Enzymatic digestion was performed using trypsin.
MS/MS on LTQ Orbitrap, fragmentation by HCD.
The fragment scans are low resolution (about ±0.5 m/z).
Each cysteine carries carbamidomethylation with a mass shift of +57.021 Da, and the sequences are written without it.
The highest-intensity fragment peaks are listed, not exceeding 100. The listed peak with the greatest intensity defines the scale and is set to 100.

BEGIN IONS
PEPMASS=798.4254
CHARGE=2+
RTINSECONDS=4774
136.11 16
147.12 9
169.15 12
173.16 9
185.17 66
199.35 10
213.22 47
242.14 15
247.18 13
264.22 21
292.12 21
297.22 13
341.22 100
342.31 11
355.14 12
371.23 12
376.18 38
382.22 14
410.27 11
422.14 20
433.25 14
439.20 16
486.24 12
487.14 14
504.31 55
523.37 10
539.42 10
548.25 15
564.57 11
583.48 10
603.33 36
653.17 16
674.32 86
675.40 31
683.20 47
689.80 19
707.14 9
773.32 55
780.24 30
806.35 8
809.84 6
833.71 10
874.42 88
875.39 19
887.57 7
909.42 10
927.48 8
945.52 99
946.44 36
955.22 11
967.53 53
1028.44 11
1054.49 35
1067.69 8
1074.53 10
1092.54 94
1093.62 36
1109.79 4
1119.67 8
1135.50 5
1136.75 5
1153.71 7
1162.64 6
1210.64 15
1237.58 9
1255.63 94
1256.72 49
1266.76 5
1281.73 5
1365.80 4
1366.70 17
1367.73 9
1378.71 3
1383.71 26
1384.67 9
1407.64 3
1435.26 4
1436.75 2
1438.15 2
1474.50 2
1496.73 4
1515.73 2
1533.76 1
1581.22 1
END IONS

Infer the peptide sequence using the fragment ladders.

Precursor record: m/z 798.4254 | charge 2+ | neutral mass 1594.836 Da.

y ladder as read from the C-terminus, with water plus a proton (19.018) as the base:
y1 147.12: +128.10 = K/Q
y? 376.18: +229.06 = a gap consistent with D + N, or K/Q + T
y? 603.33: +227.15 = a gap consistent with A + R, or K/Q + V, or L/I + N
y? 674.32: +70.99 = A
y? 773.32: +99.00 = V
y? 874.42: +101.10 = T
y? 945.52: +71.10 = A
y? 1092.54: +147.02 = F
y? 1255.63: +163.09 = Y
y? 1383.71: +128.08 = K/Q
y? 1496.73: +113.02 = L/I
Beyond the last y ion, up to the whole peptide (MH+): 99.11 = V

In the b series, reading runs from the N-terminus and begins at a proton (1.007):
b2 213.22: +212.21 = a gap consistent with D + P, or L/I + V
b3 341.22: +128.00 = K/Q

Result: VL(K/Q)YFATVA[227.15 Da][229.06 Da](K/Q), incomplete where a mass is shown. Each L may be isoleucine.

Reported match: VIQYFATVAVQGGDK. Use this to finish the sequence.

The gap of 227.15 is VQ, calculated 227.127.
The gap of 229.06 is GGD, calculated 229.070.
Whole peptide: calculated 1594.836 Da, measured 1594.836.

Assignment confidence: very strong, 99%
Peak annotations: b3 (341.22), y10 (945.52), y12 (1255.63), y11 (1092.54), y9 (874.42), y7 (674.32), a2 (185.17), b4 or y5 (504.31), y8 (773.32), y12 iso1 (1256.72), b2 (213.22), y4 (376.18), y11 iso1 (1093.62), y6 (603.33), y10 iso1 (946.44), y7 iso1 (675.40), y13 (1383.71), y9 iso1 (875.39), y13-NH3 (1366.70), imm. Y (136.11), y5-NH3 or b4-NH3 (487.14), b4-H2O or y5-H2O (486.24), y11-H2O or b10-H2O (1074.53), y13 iso1 (1384.67), y1 (147.12), y12-H2O (1237.58), y13-NH3 iso1 (1367.73), b7-NH3 (806.35), y10-H2O (927.48), y14 (1496.73), y13-H2O (1365.80)